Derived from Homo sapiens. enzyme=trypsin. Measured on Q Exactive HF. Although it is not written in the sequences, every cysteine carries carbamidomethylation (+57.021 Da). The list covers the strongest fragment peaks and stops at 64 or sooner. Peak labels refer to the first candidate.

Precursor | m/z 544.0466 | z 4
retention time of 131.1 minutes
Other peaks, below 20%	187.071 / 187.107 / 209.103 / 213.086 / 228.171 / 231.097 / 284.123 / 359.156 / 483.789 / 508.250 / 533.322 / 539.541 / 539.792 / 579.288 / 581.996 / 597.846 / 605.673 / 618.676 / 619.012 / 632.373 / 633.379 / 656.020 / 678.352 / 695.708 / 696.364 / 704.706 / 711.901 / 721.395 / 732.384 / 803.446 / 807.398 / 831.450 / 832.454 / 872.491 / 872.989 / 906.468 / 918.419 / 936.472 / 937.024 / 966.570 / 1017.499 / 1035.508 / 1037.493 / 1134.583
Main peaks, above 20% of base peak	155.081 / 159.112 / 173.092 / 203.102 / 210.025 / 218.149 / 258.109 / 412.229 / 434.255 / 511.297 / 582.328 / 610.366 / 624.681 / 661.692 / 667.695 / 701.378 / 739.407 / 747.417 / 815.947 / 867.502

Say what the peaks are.
y2: 218.149
y4: 412.229
y5: 511.297
y6: 610.366
y7: 739.407
y8: 867.502
y8++: 434.255
y9: 966.570
y9++: 483.789
y10++: 533.322
y11++: 597.846
y13++: 711.901
y14++: 747.417
y15++: 815.947
y16++: 872.491
y16+++: 581.996
y17+++: 605.673
y18+++: 624.681
y19+++: 667.695
y20+++: 701.378
b2: 173.092
b4: 359.156
y7-H2O: 721.395
b2-H2O: 155.081
b3-H2O: 284.123
p-H2O++++: 539.541
p-NH3++++: 539.792
int. EG: 187.071
int. TE-CO: 203.102
int. HA: 209.103
int. TE-H2O: 213.086
int. VK: 228.171
int. TE: 231.097
int. EGA: 258.109
y16+++ 13C: 582.328
y16++ 13C: 872.989

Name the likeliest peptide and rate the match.
  ATEGAIHAVEEVVKEVVGHAK - 99%

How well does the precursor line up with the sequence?
The deviation from the calculated m/z of 544.0457 is +1.6 ppm.

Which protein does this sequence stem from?
Protein FAM25A (FAM25A, B3EWG3), residues 20 to 40.

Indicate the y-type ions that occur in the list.
y2, y4, y5, y6, y7, y8, y9, y10, y11, y13, y14, y15, y16, y17, y18, y19 and y20.